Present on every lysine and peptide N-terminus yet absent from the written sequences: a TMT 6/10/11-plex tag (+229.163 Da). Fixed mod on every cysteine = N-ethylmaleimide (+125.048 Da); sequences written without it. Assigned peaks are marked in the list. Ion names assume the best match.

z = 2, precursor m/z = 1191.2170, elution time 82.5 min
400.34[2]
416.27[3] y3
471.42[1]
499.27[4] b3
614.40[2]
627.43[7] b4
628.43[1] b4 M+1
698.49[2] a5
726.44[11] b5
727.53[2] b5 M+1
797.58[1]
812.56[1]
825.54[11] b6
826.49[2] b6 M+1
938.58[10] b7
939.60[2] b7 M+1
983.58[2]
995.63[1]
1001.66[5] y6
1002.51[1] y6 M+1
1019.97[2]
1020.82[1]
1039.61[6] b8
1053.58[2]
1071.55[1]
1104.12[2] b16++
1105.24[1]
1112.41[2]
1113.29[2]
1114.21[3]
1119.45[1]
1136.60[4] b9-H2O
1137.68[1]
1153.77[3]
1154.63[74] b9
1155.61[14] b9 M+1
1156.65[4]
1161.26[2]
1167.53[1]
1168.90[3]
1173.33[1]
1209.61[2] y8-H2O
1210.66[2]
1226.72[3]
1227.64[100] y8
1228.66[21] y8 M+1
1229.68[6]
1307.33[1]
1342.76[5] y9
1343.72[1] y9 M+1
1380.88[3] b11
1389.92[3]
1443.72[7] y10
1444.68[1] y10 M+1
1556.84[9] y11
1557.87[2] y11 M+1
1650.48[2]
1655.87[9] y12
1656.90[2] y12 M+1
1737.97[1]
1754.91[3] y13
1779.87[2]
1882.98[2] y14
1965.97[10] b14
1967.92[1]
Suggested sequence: LGVQVVITDPEKLDQIR
Reliability: 0.99
Not ruled out: -
Mods: only the fixed ones
Elemental formula: C101[13C]8H187N25[15N]2O31
Matched intensity: 85%
Protein's organism: Mus musculus
Order taken from the database: L1-V3, P10-E11, K12-D14, Q15-I16

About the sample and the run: Taxonomy: Mus musculus. Protein cleavage by trypsin. MS/MS on LTQ Orbitrap Velos, fragmentation by CID. MS2 resolution: low (0.5 m/z tolerance).